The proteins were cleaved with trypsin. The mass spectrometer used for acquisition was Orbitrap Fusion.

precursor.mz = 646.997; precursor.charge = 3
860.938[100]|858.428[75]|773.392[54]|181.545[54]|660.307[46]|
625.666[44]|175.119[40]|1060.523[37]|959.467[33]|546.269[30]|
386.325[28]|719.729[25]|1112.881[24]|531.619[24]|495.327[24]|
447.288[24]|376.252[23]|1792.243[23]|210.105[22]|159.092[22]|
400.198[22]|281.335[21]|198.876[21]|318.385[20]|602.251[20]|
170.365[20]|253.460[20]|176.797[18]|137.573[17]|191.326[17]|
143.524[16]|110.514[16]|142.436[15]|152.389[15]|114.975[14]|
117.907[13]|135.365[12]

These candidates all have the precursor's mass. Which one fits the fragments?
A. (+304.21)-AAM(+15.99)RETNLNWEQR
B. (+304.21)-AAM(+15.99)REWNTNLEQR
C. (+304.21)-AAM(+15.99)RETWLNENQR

(+304.21)-AAM(+15.99)RETWLNENQR, choice C. b and y ions with a match: 5 for A, 4 for B and 8 for C.

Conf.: high
Annotated peaks: 175.12 (y1) | 546.27 (y4) | 660.31 (y5) | 773.39 (y6) | 959.47 (y7) | 1060.52 (y8) | 376.25 (b1) | 447.29 (b2) | 400.20 (y3-NH3) | 625.67 (precursor-CH4SO+++) | 159.09 (imm W)